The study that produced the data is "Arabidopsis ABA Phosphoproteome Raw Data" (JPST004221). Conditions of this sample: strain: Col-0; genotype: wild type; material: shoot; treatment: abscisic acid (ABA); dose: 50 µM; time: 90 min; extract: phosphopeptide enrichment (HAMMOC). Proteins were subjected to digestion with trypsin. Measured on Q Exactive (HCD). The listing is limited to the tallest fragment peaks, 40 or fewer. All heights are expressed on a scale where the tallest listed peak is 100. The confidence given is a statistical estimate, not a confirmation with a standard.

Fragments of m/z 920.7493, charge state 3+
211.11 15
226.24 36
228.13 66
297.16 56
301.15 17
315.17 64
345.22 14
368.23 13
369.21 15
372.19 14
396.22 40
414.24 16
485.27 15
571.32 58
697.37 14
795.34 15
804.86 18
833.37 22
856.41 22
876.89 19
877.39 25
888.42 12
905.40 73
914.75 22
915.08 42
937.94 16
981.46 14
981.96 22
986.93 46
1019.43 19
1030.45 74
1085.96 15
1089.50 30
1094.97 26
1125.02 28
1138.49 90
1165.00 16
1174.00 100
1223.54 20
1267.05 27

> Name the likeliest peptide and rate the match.
LNSVASESYGSGGAGYQLSHGS[+79.9663]PEAVR
Reliability: secure, 98%

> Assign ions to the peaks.
211.11 (b2-NH3+); 228.13 (b2+); 297.16 (b3-H2O+); 301.15 (int(NSV)); 315.17 (b3+); 345.22 (y3+); 372.19 (int(NSVA)); 396.22 (b4-H2O+); 414.24 (b4+); 485.27 (b5+); 571.32 (y5+); 697.37 (y7-H3PO4+); 795.34 (y7+); 804.86 (y15++); 833.37 (y16++); 856.41 (y18-H3PO4++); 876.89 (y17++); 877.39 (y17++ 13C); 905.40 (y18++); 914.75 (precursor-H2O+++); 915.08 (precursor-NH3+++); 937.94 (y19-H3PO4++); 981.46 (y20-H3PO4++); 981.96 (y20-H3PO4++ 13C); 986.93 (y19++); 1019.43 (y9+); 1030.45 (y20++); 1085.96 (y21-H2O++); 1089.50 (y22-H3PO4++); 1094.97 (y21++); 1125.02 (y23-H3PO4++); 1138.49 (y22++); 1165.00 (y23-H2O++); 1174.00 (y23++); 1223.54 (y24++); 1267.05 (y25++)

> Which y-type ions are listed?
y3, y5, y7, y9, y15, y16, y17, y18, y19, y20, y21, y22, y23, y24 and y25.

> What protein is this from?
GYF domain-containing protein (At1g27430, F4HSW8), residues 405 to 431; it is shared, with other genes numbering 1.